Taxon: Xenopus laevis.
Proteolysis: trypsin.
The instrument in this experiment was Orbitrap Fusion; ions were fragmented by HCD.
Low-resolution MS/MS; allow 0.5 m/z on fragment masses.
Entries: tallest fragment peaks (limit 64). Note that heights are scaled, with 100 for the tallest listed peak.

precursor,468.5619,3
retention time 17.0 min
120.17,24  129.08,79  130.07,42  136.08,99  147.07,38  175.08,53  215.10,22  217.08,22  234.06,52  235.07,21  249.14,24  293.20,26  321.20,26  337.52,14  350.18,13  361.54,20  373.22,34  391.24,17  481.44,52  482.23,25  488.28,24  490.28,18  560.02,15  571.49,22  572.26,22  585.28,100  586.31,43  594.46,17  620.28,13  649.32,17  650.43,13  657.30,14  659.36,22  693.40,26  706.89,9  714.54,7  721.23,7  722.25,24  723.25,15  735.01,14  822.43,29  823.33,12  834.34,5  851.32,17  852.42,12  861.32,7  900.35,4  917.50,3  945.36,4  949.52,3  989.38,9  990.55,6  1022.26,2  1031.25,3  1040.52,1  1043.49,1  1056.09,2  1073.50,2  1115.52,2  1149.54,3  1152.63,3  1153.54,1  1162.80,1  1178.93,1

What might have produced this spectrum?
NFYQEHPDVVR (0.99)

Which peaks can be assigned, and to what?
y5: 585.28
Imm-Y: 136.08
y1: 175.08
a2: 234.06
y8-H2O^2: 481.44
y5 M+1: 586.31
y3: 373.22
y5^2: 293.20
Imm-F: 120.17
y6: 722.25
y4: 488.28
y9^2: 572.26
y6^2: 361.54
y8^2: 490.28
y7: 851.32
y6 M+1: 723.25
y7 M+1: 852.42
y7-NH3: 834.34
b8: 1031.25

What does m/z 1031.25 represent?
The peak at m/z 1031.25 comes from b8, that is, the first 8 residues (NFYQEHPD), charge 1+.

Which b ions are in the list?
b8.